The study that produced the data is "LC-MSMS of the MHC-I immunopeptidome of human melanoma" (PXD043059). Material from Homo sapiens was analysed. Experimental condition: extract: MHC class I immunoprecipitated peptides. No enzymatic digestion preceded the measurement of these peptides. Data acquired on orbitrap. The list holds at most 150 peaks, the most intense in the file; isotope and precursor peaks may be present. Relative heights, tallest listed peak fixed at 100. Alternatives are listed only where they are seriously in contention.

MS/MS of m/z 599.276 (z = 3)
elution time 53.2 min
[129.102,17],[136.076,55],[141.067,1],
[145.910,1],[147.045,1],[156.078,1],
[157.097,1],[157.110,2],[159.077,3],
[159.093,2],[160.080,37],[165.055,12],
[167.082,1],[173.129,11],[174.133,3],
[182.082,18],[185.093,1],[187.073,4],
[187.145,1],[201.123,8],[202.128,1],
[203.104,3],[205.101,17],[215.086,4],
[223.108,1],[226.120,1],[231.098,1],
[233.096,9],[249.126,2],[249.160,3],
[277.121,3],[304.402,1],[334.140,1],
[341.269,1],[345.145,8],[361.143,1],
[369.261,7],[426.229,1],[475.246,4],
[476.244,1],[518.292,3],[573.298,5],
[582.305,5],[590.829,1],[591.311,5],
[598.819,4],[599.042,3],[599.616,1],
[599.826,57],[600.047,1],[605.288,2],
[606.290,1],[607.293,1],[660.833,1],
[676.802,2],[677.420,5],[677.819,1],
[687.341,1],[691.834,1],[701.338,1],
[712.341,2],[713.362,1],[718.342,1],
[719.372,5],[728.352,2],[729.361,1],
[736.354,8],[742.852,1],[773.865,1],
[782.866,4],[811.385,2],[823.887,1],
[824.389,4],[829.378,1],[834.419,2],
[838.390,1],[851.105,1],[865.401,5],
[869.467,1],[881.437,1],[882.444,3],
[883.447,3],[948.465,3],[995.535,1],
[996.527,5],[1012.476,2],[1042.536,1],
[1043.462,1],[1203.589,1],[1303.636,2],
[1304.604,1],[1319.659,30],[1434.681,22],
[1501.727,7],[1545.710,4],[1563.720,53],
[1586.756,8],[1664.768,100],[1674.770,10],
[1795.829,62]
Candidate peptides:
1. MTEDSQRNFRSVYY (confidence 99%)
PTMs: none
Explained intensity: 47%
Backbone bonds with an ion: 10 of 13
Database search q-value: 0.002
Protein's organism: Homo sapiens
Residues the ladder does not order: S5-R7, R10-S11
Labelled peaks: y13 1664.768, imm. Y 136.076, y12 1563.720, y10 1319.659, y11 1434.681, y1 182.082, a2 205.101, b2 233.096, y2 345.145, b2-H2O 215.086, y12-H2O 1545.710, y7 948.465, TE-CO internal 203.104, b11 2+ 676.802, y6 834.419, TE internal 231.098, y13-H2O 2+ 823.887, a3 334.140, y5 687.341